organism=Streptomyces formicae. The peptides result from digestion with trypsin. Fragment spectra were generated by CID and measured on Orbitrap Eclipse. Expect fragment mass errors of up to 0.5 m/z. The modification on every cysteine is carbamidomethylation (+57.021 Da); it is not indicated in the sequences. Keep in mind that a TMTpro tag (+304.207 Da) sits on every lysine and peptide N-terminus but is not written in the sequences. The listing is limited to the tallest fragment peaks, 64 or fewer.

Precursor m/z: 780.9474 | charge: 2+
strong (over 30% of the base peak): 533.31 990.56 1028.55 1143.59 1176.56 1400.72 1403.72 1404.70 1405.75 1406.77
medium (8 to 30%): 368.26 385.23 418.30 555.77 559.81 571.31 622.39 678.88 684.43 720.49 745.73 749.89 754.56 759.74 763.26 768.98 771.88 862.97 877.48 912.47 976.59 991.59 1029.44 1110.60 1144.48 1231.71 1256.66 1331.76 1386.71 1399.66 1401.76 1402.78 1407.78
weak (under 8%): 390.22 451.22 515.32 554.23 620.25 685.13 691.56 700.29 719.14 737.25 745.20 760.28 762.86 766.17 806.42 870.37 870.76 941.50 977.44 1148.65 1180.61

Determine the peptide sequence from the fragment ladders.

For precursor m/z 780.9474 and charge 2+: neutral mass 1559.880 Da.

y ladder (C-terminus first), start = water + proton (19.018):
y 385.23: +366.21 = residues not identified by this step
y 571.31: +186.08 = W
y 684.43: +113.12 = L/I
y 870.37: +185.94 = W
y 941.50: +71.13 = A
y 1028.55: +87.05 = S
y 1143.59: +115.04 = D
The gap from the last y ion to the whole peptide (MH+) is 417.30, which corresponds to L/I with the terminal +304.21

b fragments, read from the N-terminus, starting with one proton (1.007):
b1 418.30: +417.29 = L/I with the terminal +304.21
b2 533.31: +115.01 = D
b3 620.25: +86.94 = S
b4 691.56: +71.31 = A
b5 877.48: +185.92 = W
b6 990.56: +113.08 = L/I
b7 1176.56: +186.00 = W
b9 1386.71: +210.15 = a gap consistent with L/I + P
MH+ less water exceeds the last b ion by 156.17, corresponding to R

Sequence with mass gaps: LDSAWLW[gap 210.15]R. Read L as L or I.

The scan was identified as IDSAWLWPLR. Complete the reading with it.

210.15 Da is PL, whose residues add up to 210.137.
Whole peptide: calculated 1559.878 Da, measured 1559.880.

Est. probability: 99%
Fragment ions: {"385.23": "y3+", "571.31": "y4+", "684.43": "y5+", "870.37": "y6+", "941.50": "y7+", "1028.55": "y8+", "1143.59": "y9+", "418.30": "b1+", "533.31": "b2+", "620.25": "b3+", "691.56": "b4+", "877.48": "b5+", "990.56": "b6+", "1176.56": "b7+", "1386.71": "b9+", "368.26": "y3-NH3+", "554.23": "y4-NH3+", "515.32": "b2-H2O+", "390.22": "a1+", "1148.65": "a7+", "771.88": "prec-H2O++", "991.59": "b6+ iso1", "1029.44": "y8+ iso1", "1144.48": "y9+ iso1"}